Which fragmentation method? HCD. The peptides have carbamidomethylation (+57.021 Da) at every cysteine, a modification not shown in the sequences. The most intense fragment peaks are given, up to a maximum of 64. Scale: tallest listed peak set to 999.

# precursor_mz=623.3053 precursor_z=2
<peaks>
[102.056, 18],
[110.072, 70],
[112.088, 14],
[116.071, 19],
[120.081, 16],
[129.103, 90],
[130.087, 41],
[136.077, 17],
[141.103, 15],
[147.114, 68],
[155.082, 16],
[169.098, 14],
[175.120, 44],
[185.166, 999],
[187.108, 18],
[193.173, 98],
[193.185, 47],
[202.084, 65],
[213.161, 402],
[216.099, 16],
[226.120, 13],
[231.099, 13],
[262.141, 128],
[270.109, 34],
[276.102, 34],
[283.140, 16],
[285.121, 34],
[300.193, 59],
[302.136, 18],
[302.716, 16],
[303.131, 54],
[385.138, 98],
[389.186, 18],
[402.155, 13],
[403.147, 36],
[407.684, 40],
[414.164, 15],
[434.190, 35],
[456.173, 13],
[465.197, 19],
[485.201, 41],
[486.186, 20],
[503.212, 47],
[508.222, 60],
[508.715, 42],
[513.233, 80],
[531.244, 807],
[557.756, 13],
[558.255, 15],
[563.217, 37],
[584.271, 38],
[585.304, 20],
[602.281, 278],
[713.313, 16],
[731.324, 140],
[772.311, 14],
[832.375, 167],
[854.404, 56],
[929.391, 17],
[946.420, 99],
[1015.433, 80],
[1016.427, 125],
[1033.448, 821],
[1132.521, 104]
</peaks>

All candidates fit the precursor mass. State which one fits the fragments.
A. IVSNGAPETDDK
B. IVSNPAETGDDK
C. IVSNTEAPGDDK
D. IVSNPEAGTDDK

C (IVSNTEAPGDDK). Ion types: b and y; matched: 8 for A, 9 for B, 12 for C and 8 for D.

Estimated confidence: very strong
Assigned peaks:
| m/z | ion |
|---|---|
| 102.06 | immonium E |
| 129.10 | y(1)-H2O |
| 130.09 | y(1)-NH3 |
| 141.10 | int(AP-CO) |
| 147.11 | y(1) |
| 155.08 | int(PG) |
| 169.10 | int(AP) |
| 185.17 | a(2) |
| 187.11 | int(VS) |
| 202.08 | int(SN) |
| 213.16 | b(2) |
| 216.10 | int(NT) |
| 226.12 | int(APG) |
| 231.10 | int(TE) |
| 262.14 | y(2) |
| 270.11 | int(PGD) |
| 285.12 | int(SNT-H2O) |
| 300.19 | b(3) |
| 302.14 | int(TEA) |
| 303.13 | int(SNT) |
| 385.14 | int(PGDD) |
| 407.68 | y(8)-H2O++ |
| 434.19 | y(4) |
| 465.20 | y(9)-NH3++ |
| 508.22 | y(10)-H2O++ |
| 508.72 | y(10)-NH3++ |
| 513.23 | y(5)-H2O |
| 531.24 | y(5) |
| 557.76 | y(11)-H2O++ |
| 558.26 | y(11)-NH3++ |
| 584.27 | y(6)-H2O |
| 602.28 | y(6) |
| 713.31 | y(7)-H2O |
| 731.32 | y(7) |
| 832.38 | y(8) |
| 929.39 | y(9)-NH3 |
| 946.42 | y(9) |
| 1015.43 | y(10)-H2O |
| 1016.43 | y(10)-NH3 |
| 1033.45 | y(10) |
| 1132.52 | y(11) |